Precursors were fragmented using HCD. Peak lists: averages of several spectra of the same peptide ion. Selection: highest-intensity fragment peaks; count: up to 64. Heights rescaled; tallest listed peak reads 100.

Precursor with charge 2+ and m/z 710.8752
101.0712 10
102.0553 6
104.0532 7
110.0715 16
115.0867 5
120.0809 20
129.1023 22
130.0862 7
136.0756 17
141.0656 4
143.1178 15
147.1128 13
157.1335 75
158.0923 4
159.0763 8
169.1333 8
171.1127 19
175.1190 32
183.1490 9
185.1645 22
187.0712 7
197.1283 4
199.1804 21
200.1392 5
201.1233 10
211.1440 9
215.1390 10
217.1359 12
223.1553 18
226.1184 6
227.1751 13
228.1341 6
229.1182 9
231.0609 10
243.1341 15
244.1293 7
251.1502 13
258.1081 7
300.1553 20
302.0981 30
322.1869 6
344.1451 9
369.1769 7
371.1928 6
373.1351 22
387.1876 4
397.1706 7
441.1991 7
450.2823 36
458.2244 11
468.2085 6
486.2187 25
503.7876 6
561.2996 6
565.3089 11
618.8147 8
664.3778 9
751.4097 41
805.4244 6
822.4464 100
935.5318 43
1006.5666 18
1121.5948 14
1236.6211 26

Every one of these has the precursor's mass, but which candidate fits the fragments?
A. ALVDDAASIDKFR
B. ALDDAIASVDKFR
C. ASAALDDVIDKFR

Candidate B: ALDDAIASVDKFR.

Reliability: 99%
Peak annotations:
| m/z | ion |
|---|---|
| 120.0809 | immonium F |
| 141.0656 | internal-AS-H2O |
| 157.1335 | a2 |
| 158.0923 | y1-NH3 |
| 159.0763 | internal-AS |
| 175.1190 | y1 |
| 187.0712 | internal-DA |
| 201.1233 | internal-LD-CO |
| 229.1182 | internal-LD |
| 231.0609 | internal-DD |
| 244.1293 | internal-DK |
| 300.1553 | b3 |
| 302.0981 | internal-DDA |
| 322.1869 | y2 |
| 344.1451 | internal-LDD |
| 371.1928 | internal-DAIA |
| 397.1706 | b4-H2O |
| 450.2823 | y3 |
| 458.2244 | a5 |
| 468.2085 | b5-H2O |
| 486.2187 | b5 |
| 503.7876 | y9²⁺ |
| 561.2996 | y10²⁺ |
| 565.3089 | y4 |
| 618.8147 | y11²⁺ |
| 664.3778 | y5 |
| 751.4097 | y6 |
| 805.4244 | y7-NH3 |
| 822.4464 | y7 |
| 935.5318 | y8 |
| 1006.5666 | y9 |
| 1121.5948 | y10 |
| 1236.6211 | y11 |